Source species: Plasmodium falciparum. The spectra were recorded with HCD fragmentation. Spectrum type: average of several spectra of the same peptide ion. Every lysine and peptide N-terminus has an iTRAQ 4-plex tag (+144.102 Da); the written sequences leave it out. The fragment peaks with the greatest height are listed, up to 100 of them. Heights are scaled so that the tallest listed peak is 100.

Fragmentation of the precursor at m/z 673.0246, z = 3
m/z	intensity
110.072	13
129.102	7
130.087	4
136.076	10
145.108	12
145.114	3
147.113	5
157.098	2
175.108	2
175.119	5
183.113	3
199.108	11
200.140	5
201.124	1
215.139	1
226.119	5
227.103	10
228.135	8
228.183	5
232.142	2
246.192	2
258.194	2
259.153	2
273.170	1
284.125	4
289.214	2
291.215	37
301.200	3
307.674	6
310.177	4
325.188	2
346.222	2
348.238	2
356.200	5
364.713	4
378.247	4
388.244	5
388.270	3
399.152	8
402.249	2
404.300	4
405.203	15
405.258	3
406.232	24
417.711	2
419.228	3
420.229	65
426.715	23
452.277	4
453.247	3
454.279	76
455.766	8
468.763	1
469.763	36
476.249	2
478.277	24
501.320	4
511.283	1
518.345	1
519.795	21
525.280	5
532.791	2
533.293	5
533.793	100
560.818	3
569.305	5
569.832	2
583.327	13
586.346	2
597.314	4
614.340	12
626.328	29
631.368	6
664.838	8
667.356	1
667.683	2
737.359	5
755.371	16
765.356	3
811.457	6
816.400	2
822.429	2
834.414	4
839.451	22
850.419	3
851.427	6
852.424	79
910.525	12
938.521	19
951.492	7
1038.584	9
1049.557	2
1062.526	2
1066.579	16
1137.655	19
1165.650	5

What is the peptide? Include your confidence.
1. SRPEPQVQVPEGDYK (0.99)

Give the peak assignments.
  291.215 y1
  454.279 y2
  569.305 y3
  626.328 y4
  755.371 y5
  852.424 y6
  426.715 y6^2
  951.492 y7
  476.249 y7^2
  232.142 b1
  388.244 b2
  614.340 b4
  307.674 b4^2
  356.200 b5^2
  839.451 b6
  420.229 b6^2
  938.521 b7
  469.763 b7^2
  1066.579 b8
  533.793 b8^2
  1165.650 b9
  583.327 b9^2
  737.359 y5-18
  834.414 y6-18
  417.711 y6-18^2
  1062.526 y8-17
  597.314 b4-17
  822.429 b6-17
  1049.557 b8-17
  525.280 b8-17^2
  586.346 a4
  811.457 a6
  910.525 a7
  1038.584 a8
  1137.655 a9
  667.356 p-17^3
  199.108 int(PE-28)
  200.140 int(QV-28)
  226.119 int(PQ)
  227.103 int(PE)
  228.135 int(QV)
  284.125 int(PEG)
  325.188 int(PQV)
  399.152 int(PEGD)
  453.247 int(PQVQ)
  136.076 Imm-Y
  145.108 tag ion
  667.683 p-17^3 isotope